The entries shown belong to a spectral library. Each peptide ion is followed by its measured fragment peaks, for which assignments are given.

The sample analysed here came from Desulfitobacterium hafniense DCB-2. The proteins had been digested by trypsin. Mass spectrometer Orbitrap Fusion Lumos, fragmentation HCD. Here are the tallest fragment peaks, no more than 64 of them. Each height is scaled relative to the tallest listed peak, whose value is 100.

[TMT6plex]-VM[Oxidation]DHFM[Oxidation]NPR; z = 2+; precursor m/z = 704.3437
1. x 110.072; relInt 4; label imm(H)
2. x 120.081; relInt 3; label imm(F)
3. x 158.093; relInt 3; label y(1)-NH3
4. x 159.101; relInt 3
5. x 175.120; relInt 7; label y(1)
6. x 178.249; relInt 3
7. x 178.256; relInt 3
8. x 212.140; relInt 3
9. x 216.123; relInt 3
10. x 229.131; relInt 3
11. x 230.171; relInt 28; label intact tag
12. x 244.154; relInt 4
13. x 255.147; relInt 13; label y(2)-NH3
14. x 270.158; relInt 8
15. x 272.173; relInt 12; label y(2)
16. x 285.136; relInt 3
17. x 299.161; relInt 6
18. x 301.246; relInt 44; label a(1)
19. x 318.689; relInt 3
20. x 326.184; relInt 9
21. x 329.241; relInt 12; label b(1)
22. x 332.687; relInt 4
23. x 350.689; relInt 4
24. x 369.190; relInt 5; label y(3)-NH3
25. x 370.198; relInt 8
26. x 383.206; relInt 3
27. x 386.217; relInt 5; label y(3)
28. x 406.222; relInt 4
29. x 412.279; relInt 3; label b(2)-CH4SO
30. x 424.224; relInt 3
31. x 447.740; relInt 4
32. x 469.254; relInt 4; label y(4)-CH4SO
33. x 473.295; relInt 4
34. x 504.761; relInt 3
35. x 527.306; relInt 37; label b(3)-CH4SO
36. x 591.305; relInt 8; label b(3)
37. x 604.827; relInt 4
38. x 616.324; relInt 5; label y(5)-CH4SO
39. x 631.340; relInt 4
40. x 636.371; relInt 7
41. x 640.345; relInt 100
42. x 664.366; relInt 13; label b(4)-CH4SO
43. x 664.832; relInt 9
44. x 672.344; relInt 30; label parent-CH4SO^2+
45. x 728.365; relInt 4; label b(4)
46. x 736.356; relInt 3
47. x 753.383; relInt 44; label y(6)-CH4SO
48. x 783.440; relInt 14
49. x 811.435; relInt 6; label b(5)-CH4SO
50. x 817.382; relInt 6; label y(6)
51. x 847.439; relInt 8
52. x 868.411; relInt 7; label y(7)-CH4SO
53. x 894.473; relInt 4
54. x 951.448; relInt 17
55. x 954.505; relInt 3
56. x 1008.516; relInt 10
57. x 1015.446; relInt 3; label y(8)-CH4SO
58. x 1050.517; relInt 6
59. x 1104.531; relInt 4
60. x 1121.554; relInt 17
61. x 1122.554; relInt 20
62. x 1124.564; relInt 9
63. x 1185.551; relInt 3
64. x 1186.552; relInt 4
Confidence: 0.99

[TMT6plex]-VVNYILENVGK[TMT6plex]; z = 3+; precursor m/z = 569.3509
1. x 102.055; relInt 4; label imm(E)
2. x 120.081; relInt 2
3. x 136.076; relInt 45; label imm(Y)
4. x 173.150; relInt 2
5. x 178.248; relInt 7
6. x 178.255; relInt 15
7. x 183.150; relInt 2
8. x 186.124; relInt 9; label VN-CO internal
9. x 199.181; relInt 2
10. x 214.120; relInt 3; label VN internal
11. x 215.140; relInt 5; label LE-CO internal
12. x 226.083; relInt 6; label EN-H2O internal
13. x 230.171; relInt 27; label intact tag
14. x 243.135; relInt 11; label LE internal
15. x 244.094; relInt 4; label EN internal
16. x 271.680; relInt 2
17. x 280.130; relInt 2
18. x 301.245; relInt 9; label a(1)
19. x 315.261; relInt 2
20. x 329.240; relInt 16; label b(1)
21. x 337.153; relInt 2
22. x 343.256; relInt 5
23. x 353.213; relInt 3
24. x 357.178; relInt 4; label LEN internal
25. x 362.967; relInt 1
26. x 376.278; relInt 16; label y(1)
27. x 395.757; relInt 2
28. x 400.314; relInt 2; label a(2)
29. x 409.755; relInt 2
30. x 425.253; relInt 2
31. x 428.310; relInt 14; label b(2)
32. x 433.300; relInt 100; label y(2)
33. x 442.279; relInt 6
34. x 456.341; relInt 13
35. x 514.359; relInt 5; label a(3)
36. x 532.368; relInt 15; label y(3)
37. x 537.835; relInt 3
38. x 541.431; relInt 2
39. x 542.320; relInt 2
40. x 542.353; relInt 77; label b(3)
41. x 612.385; relInt 3
42. x 627.301; relInt 2
43. x 629.386; relInt 6; label y(4)-NH3
44. x 646.412; relInt 20; label y(4)
45. x 657.382; relInt 2
46. x 674.404; relInt 2
47. x 677.422; relInt 24; label a(4)
48. x 698.375; relInt 3
49. x 705.417; relInt 88; label b(4)
50. x 726.370; relInt 3
51. x 757.443; relInt 3; label y(5)-H2O
52. x 758.430; relInt 9; label y(5)-NH3
53. x 775.455; relInt 9; label y(5)
54. x 786.424; relInt 2
55. x 790.507; relInt 7; label a(5)
56. x 818.502; relInt 46; label b(5)
57. x 871.513; relInt 6; label y(6)-NH3
58. x 888.541; relInt 9; label y(6)
59. x 931.587; relInt 9; label b(6)
60. x 954.481; relInt 5
61. x 1060.630; relInt 4; label b(7)
62. x 1061.633; relInt 5; label b(7) 13C
63. x 1174.681; relInt 2; label b(8)
64. x 1373.009; relInt 2
Confidence: 0.99

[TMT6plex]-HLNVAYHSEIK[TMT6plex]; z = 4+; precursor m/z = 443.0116
1. x 110.072; relInt 75; label imm(H)
2. x 136.077; relInt 29; label imm(Y)
3. x 166.062; relInt 3
4. x 170.122; relInt 28
5. x 173.151; relInt 13
6. x 176.167; relInt 4
7. x 179.094; relInt 3
8. x 183.114; relInt 3
9. x 184.120; relInt 11; label b(1)^2+
10. x 186.125; relInt 10; label NV-CO internal
11. x 186.155; relInt 3
12. x 189.089; relInt 5; label SE-CO internal
13. x 207.089; relInt 2; label HS-H2O internal
14. x 207.115; relInt 3
15. x 212.105; relInt 3
16. x 214.120; relInt 9; label NV internal
17. x 217.084; relInt 4; label SE internal
18. x 225.100; relInt 9; label HS internal
19. x 228.136; relInt 4; label LN internal
20. x 230.172; relInt 53; label intact tag
21. x 240.663; relInt 3; label b(2)^2+
22. x 273.137; relInt 7; label YH-CO internal
23. x 275.174; relInt 8
24. x 283.687; relInt 7
25. x 284.106; relInt 4
26. x 285.158; relInt 7; label NVA internal
27. x 297.685; relInt 50; label b(3)^2+
28. x 301.132; relInt 14; label YH internal
29. x 324.709; relInt 10
30. x 333.222; relInt 12
31. x 336.133; relInt 2; label HSE-H2O internal
32. x 339.238; relInt 23; label a(1)
33. x 346.205; relInt 2
34. x 347.220; relInt 23; label b(4)^2+
35. x 354.144; relInt 3; label HSE internal
36. x 354.159; relInt 7
37. x 366.231; relInt 3
38. x 367.234; relInt 100; label b(1)
39. x 370.155; relInt 3; label YHS-H2O internal
40. x 372.170; relInt 7; label AYH internal
41. x 376.280; relInt 55; label y(1)
42. x 382.739; relInt 9; label b(5)^2+
43. x 388.165; relInt 3; label YHS internal
44. x 412.749; relInt 17; label y(5)-H2O^2+
45. x 421.755; relInt 14; label y(5)^2+
46. x 452.324; relInt 3; label a(2)
47. x 480.319; relInt 21; label b(2)
48. x 489.366; relInt 42; label y(2)
49. x 494.282; relInt 3; label y(6)-H2O^2+
50. x 566.368; relInt 3; label a(3)
51. x 575.359; relInt 2
52. x 594.363; relInt 25; label b(3)
53. x 600.398; relInt 8; label y(3)-H2O
54. x 618.409; relInt 25; label y(3)
55. x 665.437; relInt 3; label a(4)
56. x 687.431; relInt 8; label y(4)-H2O
57. x 693.432; relInt 9; label b(4)
58. x 705.442; relInt 62; label y(4)
59. x 715.426; relInt 6
60. x 747.443; relInt 4; label b(5)-NH3
61. x 764.470; relInt 19; label b(5)
62. x 824.491; relInt 3; label y(5)-H2O
63. x 842.502; relInt 10; label y(5)
64. x 927.535; relInt 5; label b(6)
Confidence: 0.99

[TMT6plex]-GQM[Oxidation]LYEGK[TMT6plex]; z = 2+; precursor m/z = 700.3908
1. x 136.076; relInt 6; label imm(Y)
2. x 175.120; relInt 5
3. x 176.161; relInt 5
4. x 178.252; relInt 3
5. x 188.161; relInt 9
6. x 230.171; relInt 56; label intact tag
7. x 259.198; relInt 6; label a(1)
8. x 287.193; relInt 17; label b(1)
9. x 301.245; relInt 3
10. x 304.220; relInt 5
11. x 321.158; relInt 3
12. x 330.236; relInt 7
13. x 376.278; relInt 8; label y(1)
14. x 387.258; relInt 24; label a(2)
15. x 415.253; relInt 28; label b(2)
16. x 433.300; relInt 34; label y(2)
17. x 470.295; relInt 7
18. x 472.275; relInt 2
19. x 487.311; relInt 11
20. x 498.291; relInt 25; label b(3)-CH4SO
21. x 538.302; relInt 5
22. x 544.332; relInt 3; label y(3)-H2O
23. x 557.364; relInt 8
24. x 562.289; relInt 5; label b(3)
25. x 562.343; relInt 18; label y(3)
26. x 583.380; relInt 11
27. x 597.341; relInt 5
28. x 611.375; relInt 22; label b(4)-CH4SO
29. x 617.350; relInt 2
30. x 625.865; relInt 13
31. x 632.873; relInt 3
32. x 633.351; relInt 22
33. x 647.373; relInt 3
34. x 650.375; relInt 3
35. x 659.879; relInt 3
36. x 664.366; relInt 12
37. x 668.391; relInt 100; label parent-CH4SO^2+
38. x 675.373; relInt 3; label b(4)
39. x 692.879; relInt 6
40. x 725.407; relInt 23; label y(4)
41. x 746.444; relInt 10
42. x 774.439; relInt 16; label b(5)-CH4SO
43. x 794.429; relInt 2
44. x 838.492; relInt 14; label y(5)
45. x 861.457; relInt 3
46. x 862.460; relInt 5
47. x 875.487; relInt 5
48. x 903.482; relInt 19; label b(6)-CH4SO
49. x 921.529; relInt 14; label y(6)-CH4SO
50. x 960.504; relInt 6; label b(7)-CH4SO
51. x 978.515; relInt 8
52. x 1049.588; relInt 4; label y(7)-CH4SO
53. x 1093.594; relInt 3
54. x 1106.610; relInt 12
55. x 1107.572; relInt 3
56. x 1108.569; relInt 4
57. x 1160.627; relInt 7
58. x 1177.648; relInt 41
59. x 1178.647; relInt 56
60. x 1181.654; relInt 10
61. x 1227.620; relInt 3
62. x 1241.633; relInt 5
63. x 1242.634; relInt 6
64. x 1245.637; relInt 3
Confidence: 0.99

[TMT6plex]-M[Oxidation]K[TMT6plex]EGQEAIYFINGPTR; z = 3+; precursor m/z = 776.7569
1. x 120.081; relInt 18; label imm(F)
2. x 136.076; relInt 27; label imm(Y)
3. x 158.093; relInt 10; label y(1)-NH3
4. x 171.114; relInt 8
5. x 175.120; relInt 37; label y(1)
6. x 178.250; relInt 18
7. x 178.256; relInt 10
8. x 188.161; relInt 12
9. x 230.172; relInt 100; label intact tag
10. x 260.206; relInt 11
11. x 273.214; relInt 16
12. x 283.146; relInt 15
13. x 285.214; relInt 10
14. x 301.246; relInt 10
15. x 308.733; relInt 22
16. x 311.141; relInt 11
17. x 313.209; relInt 9
18. x 330.236; relInt 9
19. x 353.148; relInt 8
20. x 356.195; relInt 22; label y(3)-NH3
21. x 373.222; relInt 10; label y(3)
22. x 386.263; relInt 15
23. x 400.260; relInt 11
24. x 413.217; relInt 31; label y(4)-NH3
25. x 428.772; relInt 9
26. x 430.243; relInt 29; label y(4)
27. x 478.804; relInt 37
28. x 492.801; relInt 26
29. x 527.261; relInt 27; label y(5)-NH3
30. x 543.325; relInt 37
31. x 544.287; relInt 28; label y(5)
32. x 557.323; relInt 87
33. x 578.844; relInt 19
34. x 589.322; relInt 17; label b(6)^2+
35. x 592.841; relInt 91
36. x 624.841; relInt 24; label b(7)^2+
37. x 635.386; relInt 17
38. x 637.328; relInt 9
39. x 649.384; relInt 48
40. x 657.372; relInt 30; label y(6)
41. x 681.383; relInt 13; label b(8)^2+
42. x 730.917; relInt 27
43. x 731.417; relInt 28
44. x 750.085; relInt 9
45. x 755.424; relInt 28; label parent-CH4SO^3+
46. x 755.758; relInt 42; label parent-CH4SO^3+ 13C
47. x 804.442; relInt 43; label y(7)
48. x 955.512; relInt 9
49. x 967.505; relInt 62; label y(8)
50. x 975.507; relInt 11
51. x 976.009; relInt 20
52. x 977.032; relInt 12
53. x 1018.549; relInt 9
54. x 1045.558; relInt 14
55. x 1053.568; relInt 10
56. x 1054.070; relInt 40
57. x 1080.589; relInt 31; label y(9)
58. x 1113.637; relInt 12; label b(6)-CH4SO
59. x 1151.626; relInt 35; label y(10)
60. x 1184.674; relInt 12; label b(7)-CH4SO
61. x 1280.670; relInt 18; label y(11)
62. x 1465.750; relInt 22; label y(13)
63. x 1466.752; relInt 24; label y(13) 13C
64. x 1595.795; relInt 9
Confidence: 0.99

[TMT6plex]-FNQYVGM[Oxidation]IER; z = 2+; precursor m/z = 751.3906
1. x 112.088; relInt 6; label imm(R-NH3)
2. x 116.071; relInt 7
3. x 120.081; relInt 5; label imm(F)
4. x 136.077; relInt 20; label imm(Y)
5. x 158.093; relInt 14; label y(1)-NH3
6. x 169.135; relInt 4
7. x 173.151; relInt 8
8. x 175.120; relInt 61; label y(1)
9. x 178.255; relInt 10
10. x 185.141; relInt 5
11. x 186.154; relInt 8
12. x 188.161; relInt 10
13. x 226.084; relInt 5
14. x 229.131; relInt 25
15. x 230.172; relInt 100; label intact tag
16. x 240.136; relInt 5
17. x 243.110; relInt 17
18. x 243.136; relInt 5
19. x 269.126; relInt 12
20. x 287.137; relInt 11; label y(2)-NH3
21. x 304.164; relInt 9; label y(2)
22. x 349.246; relInt 23; label a(1)
23. x 376.279; relInt 11
24. x 377.241; relInt 25; label b(1)
25. x 389.148; relInt 5
26. x 400.222; relInt 9; label y(3)-NH3
27. x 406.175; relInt 11; label NQY internal
28. x 417.248; relInt 10; label y(3)
29. x 463.290; relInt 10; label a(2)
30. x 472.254; relInt 5
31. x 475.348; relInt 9
32. x 491.285; relInt 24; label b(2)
33. x 500.286; relInt 6; label y(4)-CH4SO
34. x 508.312; relInt 14
35. x 540.281; relInt 5
36. x 557.308; relInt 15; label y(5)-CH4SO
37. x 591.349; relInt 24; label a(3)
38. x 619.344; relInt 65; label b(3)
39. x 656.376; relInt 11; label y(6)-CH4SO
40. x 691.361; relInt 29
41. x 698.368; relInt 5
42. x 710.879; relInt 6
43. x 719.393; relInt 69; label parent-CH4SO^2+
44. x 737.387; relInt 5
45. x 754.413; relInt 26; label a(4)
46. x 765.381; relInt 4; label b(4)-NH3
47. x 782.408; relInt 56; label b(4)
48. x 819.440; relInt 12; label y(7)-CH4SO
49. x 853.482; relInt 19; label a(5)
50. x 881.477; relInt 23; label b(5)
51. x 938.499; relInt 41; label b(6)
52. x 947.499; relInt 11; label y(8)-CH4SO
53. x 1021.536; relInt 23; label b(7)-CH4SO
54. x 1044.518; relInt 5
55. x 1061.543; relInt 30; label y(9)-CH4SO
56. x 1080.610; relInt 5
57. x 1208.612; relInt 20
58. x 1224.587; relInt 6
59. x 1226.596; relInt 6
60. x 1262.624; relInt 8
61. x 1265.633; relInt 6
62. x 1279.648; relInt 31
63. x 1280.649; relInt 48
64. x 1282.659; relInt 43
Confidence: 0.99